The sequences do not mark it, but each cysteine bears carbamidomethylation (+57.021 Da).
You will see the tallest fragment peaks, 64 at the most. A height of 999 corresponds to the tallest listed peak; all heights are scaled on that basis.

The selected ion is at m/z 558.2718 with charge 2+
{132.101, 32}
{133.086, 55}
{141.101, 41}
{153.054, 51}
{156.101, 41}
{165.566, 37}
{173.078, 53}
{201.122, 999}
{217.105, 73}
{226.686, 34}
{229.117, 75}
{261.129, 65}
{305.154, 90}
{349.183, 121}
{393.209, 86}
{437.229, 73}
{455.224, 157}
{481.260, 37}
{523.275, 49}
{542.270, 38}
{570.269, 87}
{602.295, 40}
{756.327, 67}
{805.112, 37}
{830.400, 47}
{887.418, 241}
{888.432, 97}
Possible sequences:
1. DIGDLFHGEI, 99%
Modified residues: none; Chemical formula: C50H74N12O17; Monoisotopic mass: 1114.5295 Da; Mass error: -0.4 ppm; Bonds covered: 5 of 9; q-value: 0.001; From protein: Beta-lactamase-related domain-containing protein (lact-9, O62481); Protein positions: 398-407; Taxon: Caenorhabditis elegans
Interpreted peaks:
- 132.101: y1
- 201.122: a2
- 229.117: b2
- 349.183: y6-H2O^2+
- 455.224: y4
- 602.295: y5
- 830.400: y7
- 887.418: y8

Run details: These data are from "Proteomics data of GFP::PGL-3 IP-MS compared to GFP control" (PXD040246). The sample analysed here came from Caenorhabditis elegans. Experimental condition: material: embryos; treatment: heat stress (26 °C); extract: GFP-Trap immunoprecipitation. For digestion, trypsin was used. Fragmentation was carried out by HCD, with Orbitrap Exploris 480 as the instrument.